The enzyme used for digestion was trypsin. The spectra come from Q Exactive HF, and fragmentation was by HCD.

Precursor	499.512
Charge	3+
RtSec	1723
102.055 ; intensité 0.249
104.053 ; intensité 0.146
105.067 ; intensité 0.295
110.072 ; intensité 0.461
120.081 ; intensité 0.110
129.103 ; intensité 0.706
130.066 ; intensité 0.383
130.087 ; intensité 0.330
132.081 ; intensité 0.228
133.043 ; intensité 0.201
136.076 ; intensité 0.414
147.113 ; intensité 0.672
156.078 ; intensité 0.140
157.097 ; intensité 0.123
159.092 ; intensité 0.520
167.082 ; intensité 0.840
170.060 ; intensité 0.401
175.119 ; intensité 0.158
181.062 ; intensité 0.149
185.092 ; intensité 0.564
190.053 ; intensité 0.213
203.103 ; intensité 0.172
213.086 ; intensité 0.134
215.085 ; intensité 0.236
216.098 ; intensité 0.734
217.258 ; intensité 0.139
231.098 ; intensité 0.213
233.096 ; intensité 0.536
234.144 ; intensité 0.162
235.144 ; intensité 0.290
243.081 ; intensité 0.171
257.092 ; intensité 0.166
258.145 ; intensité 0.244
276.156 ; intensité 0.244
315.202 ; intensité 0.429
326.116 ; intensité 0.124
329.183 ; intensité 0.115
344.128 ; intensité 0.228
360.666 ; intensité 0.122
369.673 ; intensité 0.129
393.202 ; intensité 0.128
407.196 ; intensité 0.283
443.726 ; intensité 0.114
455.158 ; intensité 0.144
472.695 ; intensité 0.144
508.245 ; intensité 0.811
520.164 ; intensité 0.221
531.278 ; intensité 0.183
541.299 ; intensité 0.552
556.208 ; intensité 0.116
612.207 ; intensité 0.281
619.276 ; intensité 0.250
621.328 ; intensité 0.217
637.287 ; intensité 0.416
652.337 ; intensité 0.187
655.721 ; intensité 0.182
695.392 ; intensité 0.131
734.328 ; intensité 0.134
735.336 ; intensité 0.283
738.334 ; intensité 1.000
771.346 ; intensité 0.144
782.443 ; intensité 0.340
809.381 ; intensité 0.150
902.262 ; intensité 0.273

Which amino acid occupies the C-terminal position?
Lysine (K)

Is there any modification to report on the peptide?
Yes: carbamidomethylation on C6, carbamidomethylation on C8, carbamidomethylation on C9 and carbamidomethylation on C10.

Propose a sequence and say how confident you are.
  WSPSHC[Carbamidomethyl]DC[Carbamidomethyl]C[Carbamidomethyl]C[Carbamidomethyl]K [99%]

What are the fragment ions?
129.103: y1-H2O, 147.113: y1, 159.092: imm. W, 110.072: imm. H, 130.087: y1-NH3, 612.207: y9++, 902.262: y6, 520.164: y7++, 133.043: imm. C(cam), 655.721: y10++
Probably co-isolated: SQLQPEPAK [z=2] - 216.098: b2, 315.202: y3, 329.183: b3, 541.299: y5, 782.443: y7